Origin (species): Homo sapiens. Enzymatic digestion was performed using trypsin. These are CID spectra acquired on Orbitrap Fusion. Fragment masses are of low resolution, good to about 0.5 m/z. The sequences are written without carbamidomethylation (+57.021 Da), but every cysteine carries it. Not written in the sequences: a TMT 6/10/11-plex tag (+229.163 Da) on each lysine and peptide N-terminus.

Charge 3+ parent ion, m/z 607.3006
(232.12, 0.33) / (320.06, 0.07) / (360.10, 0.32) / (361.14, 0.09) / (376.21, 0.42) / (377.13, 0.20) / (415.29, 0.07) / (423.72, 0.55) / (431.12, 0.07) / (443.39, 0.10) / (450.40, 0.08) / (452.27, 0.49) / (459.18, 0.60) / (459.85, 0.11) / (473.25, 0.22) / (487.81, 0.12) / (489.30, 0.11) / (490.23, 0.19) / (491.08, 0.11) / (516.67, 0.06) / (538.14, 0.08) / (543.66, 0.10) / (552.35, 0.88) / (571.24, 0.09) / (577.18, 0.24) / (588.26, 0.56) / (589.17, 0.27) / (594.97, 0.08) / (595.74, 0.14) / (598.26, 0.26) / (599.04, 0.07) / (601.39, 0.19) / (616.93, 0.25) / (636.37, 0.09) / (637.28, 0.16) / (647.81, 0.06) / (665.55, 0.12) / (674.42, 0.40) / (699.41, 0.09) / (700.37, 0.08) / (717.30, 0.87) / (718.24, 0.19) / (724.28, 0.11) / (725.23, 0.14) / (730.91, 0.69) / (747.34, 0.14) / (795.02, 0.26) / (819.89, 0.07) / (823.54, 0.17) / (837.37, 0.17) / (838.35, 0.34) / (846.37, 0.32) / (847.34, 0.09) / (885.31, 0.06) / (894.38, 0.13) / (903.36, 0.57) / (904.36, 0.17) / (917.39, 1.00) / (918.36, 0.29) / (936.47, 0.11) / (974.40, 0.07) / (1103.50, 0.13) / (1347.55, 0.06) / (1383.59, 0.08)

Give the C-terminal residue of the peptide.
Arginine, symbol R.

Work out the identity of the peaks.
232.12 [y2 +GR], 360.10 [y3 +Q], 473.25 [y4 +L], 588.26 [y5 +D], 903.36 [y7 +WE], 452.27 [y7(2+)], 974.40 [y8 +A], 487.81 [y8(2+)], 490.23 [b2 +ME], 846.37 [b5 +LNE], 423.72 [b5(2+)], 917.39 [b6 +A], 459.18 [b6(2+)], 616.93 [b8(2+) +WE], 1347.55 [b9 +D], 674.42 [b9(2+)], 730.91 [b10(2+) +L], 795.02 [b11(2+) +Q], 823.54 [b12(2+) +G], 571.24 [y5-NH3], 885.31 [y7-H2O], 443.39 [y7-H2O(2+)], 699.41 [b4-H2O], 450.40 [b6-H2O(2+)], 552.35 [y9(2+) or b7(2+)], 665.55 [b9-H2O(2+) or y11(2+)], 717.30 [y6 or b4], 1103.50 [y9 or b7], 601.39 [precursor-H2O(3+)], 589.17 [y5+i], 847.34 [b5+i], 904.36 [y7+i], 918.36 [b6+i]

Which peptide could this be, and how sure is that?
MELNEAWEDLQGR (0.99)

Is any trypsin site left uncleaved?
Count: 0.